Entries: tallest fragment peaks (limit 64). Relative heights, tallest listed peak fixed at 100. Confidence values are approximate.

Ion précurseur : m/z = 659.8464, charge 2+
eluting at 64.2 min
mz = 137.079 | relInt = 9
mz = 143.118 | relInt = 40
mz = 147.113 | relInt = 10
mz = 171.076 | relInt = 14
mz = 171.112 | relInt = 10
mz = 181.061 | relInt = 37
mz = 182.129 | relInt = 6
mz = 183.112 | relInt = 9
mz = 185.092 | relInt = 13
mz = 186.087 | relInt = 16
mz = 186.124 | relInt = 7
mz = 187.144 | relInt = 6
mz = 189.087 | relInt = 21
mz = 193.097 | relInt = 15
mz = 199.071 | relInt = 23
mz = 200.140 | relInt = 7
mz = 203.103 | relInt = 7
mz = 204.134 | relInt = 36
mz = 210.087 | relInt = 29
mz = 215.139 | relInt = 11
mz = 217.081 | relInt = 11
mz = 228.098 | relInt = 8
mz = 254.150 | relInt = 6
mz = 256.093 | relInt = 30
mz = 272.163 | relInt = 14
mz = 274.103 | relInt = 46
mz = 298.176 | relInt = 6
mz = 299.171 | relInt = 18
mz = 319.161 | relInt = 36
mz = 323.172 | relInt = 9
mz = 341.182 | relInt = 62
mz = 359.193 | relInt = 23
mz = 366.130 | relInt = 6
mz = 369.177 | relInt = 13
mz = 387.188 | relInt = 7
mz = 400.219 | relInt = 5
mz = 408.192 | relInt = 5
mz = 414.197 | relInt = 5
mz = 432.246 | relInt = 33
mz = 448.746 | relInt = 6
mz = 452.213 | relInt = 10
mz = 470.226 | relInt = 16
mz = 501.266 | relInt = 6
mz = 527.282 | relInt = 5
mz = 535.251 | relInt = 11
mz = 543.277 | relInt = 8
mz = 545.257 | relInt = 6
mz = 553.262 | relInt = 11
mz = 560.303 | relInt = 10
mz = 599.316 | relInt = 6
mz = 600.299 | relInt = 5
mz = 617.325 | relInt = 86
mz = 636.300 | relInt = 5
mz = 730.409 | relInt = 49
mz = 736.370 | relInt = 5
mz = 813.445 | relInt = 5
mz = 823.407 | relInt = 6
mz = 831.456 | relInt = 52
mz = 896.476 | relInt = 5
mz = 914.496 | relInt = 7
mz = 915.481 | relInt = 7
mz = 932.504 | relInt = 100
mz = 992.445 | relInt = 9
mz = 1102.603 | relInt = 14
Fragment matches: 143.118 is int. GI-28, 147.113 is y1, 171.112 is int. GI, 185.092 is int. TT-18, 186.087 is int. GQ, 186.124 is y2-18, 187.144 is int. IT-28, 189.087 is a2, 199.071 is b2-18, 203.103 is int. TT, 204.134 is y2, 215.139 is int. IT, 217.081 is b2, 256.093 is b3-18, 274.103 is b3, 299.171 is int. LGQ, 319.161 is y3, 359.193 is a4, 369.177 is b4-18, 387.188 is b4, 400.219 is int. TLGQ, 414.197 is int. GQLD, 432.246 is y4, 470.226 is b5-18, 543.277 is y5-17, 560.303 is y5, 599.316 is y6-18, 600.299 is y6-17, 617.325 is y6, 730.409 is y7, 813.445 is y8-18, 831.456 is y8, 914.496 is y9-18, 915.481 is y9-17, 932.504 is y9, 1102.603 is y11
Match: ESGITTLGQLDGK, secure
Calculated mass: 1317.6776 Da
Mass error: +0.5 ppm
Explained intensity: 71%
Cleavages seen: 11 of 12
From protein: Amino-acid-binding periplasmic abc transporter protein (Rmet_0690, Q1LQK0)
Taxon: Cupriavidus metallidurans

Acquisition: Taxonomy: Cupriavidus metallidurans CH34. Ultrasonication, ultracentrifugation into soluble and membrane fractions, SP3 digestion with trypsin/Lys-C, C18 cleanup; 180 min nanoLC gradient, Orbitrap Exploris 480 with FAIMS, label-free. The sample: medium: Tris-buffered mineral salt medium with sodium gluconate. The peptides result from digestion with trypsin. Note that the data were acquired on Orbitrap Exploris 480 with HCD fragmentation.